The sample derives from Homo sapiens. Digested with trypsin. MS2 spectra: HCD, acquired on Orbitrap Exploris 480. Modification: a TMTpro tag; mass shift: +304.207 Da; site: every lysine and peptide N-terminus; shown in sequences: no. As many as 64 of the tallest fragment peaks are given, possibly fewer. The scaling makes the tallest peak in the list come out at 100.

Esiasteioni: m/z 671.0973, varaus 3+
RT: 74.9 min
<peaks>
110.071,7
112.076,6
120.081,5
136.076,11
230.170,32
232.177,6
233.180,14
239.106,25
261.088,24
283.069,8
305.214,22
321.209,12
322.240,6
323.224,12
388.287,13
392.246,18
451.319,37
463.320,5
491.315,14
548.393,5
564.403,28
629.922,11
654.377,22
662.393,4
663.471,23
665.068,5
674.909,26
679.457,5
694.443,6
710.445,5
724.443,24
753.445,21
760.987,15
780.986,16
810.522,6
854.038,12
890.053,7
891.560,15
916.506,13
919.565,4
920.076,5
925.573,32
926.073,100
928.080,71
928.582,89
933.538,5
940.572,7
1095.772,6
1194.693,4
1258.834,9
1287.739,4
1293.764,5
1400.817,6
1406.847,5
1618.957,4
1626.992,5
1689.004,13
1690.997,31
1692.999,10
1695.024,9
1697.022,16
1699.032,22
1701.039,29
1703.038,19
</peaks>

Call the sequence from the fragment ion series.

Precursor (3+) at m/z 671.0973: neutral mass 2010.270 Da.

Take water plus a proton (19.018) as the start and read the y series from the C-terminus:
y1 451.319: +432.301 = K(+304.21)
y2 564.403: +113.084 = L/I
y3 663.471: +99.068 = V
y4 1095.772: +432.301 = K(+304.21)
y5 1258.834: +163.062 = Y
Subtract the last y ion from the whole peptide (MH+): 752.44 = residues left unassigned

Take a proton (1.007) as the start and read the b series from the N-terminus:
b1 392.246: +391.239 = S with the terminal +304.21
b2 491.315: +99.069 = V
b3 654.377: +163.062 = Y
b4 753.445: +99.068 = V
b5 916.506: +163.061 = Y

Peptide: SVYVYKVLK | calculated mass: 2010.270 Da. The steps do not tell L from I, so the letters chosen there are not shown by the ladders.

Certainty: 0.99
Explained peaks:
ion	m/z
imm. Y	136.076
whole tag	305.214
b1	392.246
y1	451.319
a2	463.320
b2	491.315
y4²⁺	548.393
y2	564.403
y5²⁺	629.922
b3	654.377
y3	663.471
b6²⁺	674.909
y6²⁺	679.457
b7²⁺	724.443
b4	753.445
y7²⁺	760.987
b8²⁺	780.986
y8²⁺	810.522
b5	916.506
y4	1095.772
y5	1258.834